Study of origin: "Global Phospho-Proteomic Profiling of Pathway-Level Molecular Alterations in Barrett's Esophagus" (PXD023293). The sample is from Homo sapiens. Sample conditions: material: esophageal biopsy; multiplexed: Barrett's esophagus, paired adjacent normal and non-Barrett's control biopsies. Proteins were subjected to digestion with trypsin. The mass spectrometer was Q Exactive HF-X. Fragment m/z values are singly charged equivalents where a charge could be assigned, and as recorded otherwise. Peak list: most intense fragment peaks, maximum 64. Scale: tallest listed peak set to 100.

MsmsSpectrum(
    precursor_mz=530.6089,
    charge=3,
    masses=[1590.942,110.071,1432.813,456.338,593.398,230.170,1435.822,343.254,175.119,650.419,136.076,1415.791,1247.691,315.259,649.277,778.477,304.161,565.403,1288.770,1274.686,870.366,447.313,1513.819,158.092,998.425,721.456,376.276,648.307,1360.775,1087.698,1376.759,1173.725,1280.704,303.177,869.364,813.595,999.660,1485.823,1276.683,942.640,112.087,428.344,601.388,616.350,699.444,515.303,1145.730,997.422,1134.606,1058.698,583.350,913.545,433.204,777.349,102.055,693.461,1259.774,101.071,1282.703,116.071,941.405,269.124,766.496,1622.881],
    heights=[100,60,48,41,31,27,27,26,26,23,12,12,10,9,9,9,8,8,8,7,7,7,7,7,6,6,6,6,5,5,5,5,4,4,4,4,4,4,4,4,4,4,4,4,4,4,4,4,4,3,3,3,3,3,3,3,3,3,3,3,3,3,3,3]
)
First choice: [+229.1629]-IIHGAGYSEEER
Chance of being right: 99%
PTMs: a TMT 6/10/11-plex tag on the N-terminus; Molecular formula: C66[13C]4H109N18[15N]O23; Calculated monoisotopic mass: 1588.8048 Da; Intensity explained: 48%; Bonds covered: 10 of 11; From protein: Guanine nucleotide-binding protein subunit alpha-15 (GNA15, P30679); Protein positions: 64-75; Observed mass: 1588.805 Da
Interpreted peaks: 102.055 imm E | 110.071 imm H | 112.087 imm R-NH3 | 136.076 imm Y | 158.092 y1-NH3+ | 175.119 y1+ | 230.170 whole tag | 304.161 y2+ | 315.259 a1+ | 343.254 b1+ | 428.344 a2+ | 433.204 y3+ | 456.338 b2+ | 565.403 a3+ | 593.398 b3+ | 649.277 y5+ | 650.419 b4+ | 693.461 a5+ | 721.456 b5+ | 778.477 b6+ | 869.364 y7+ | 997.422 y9+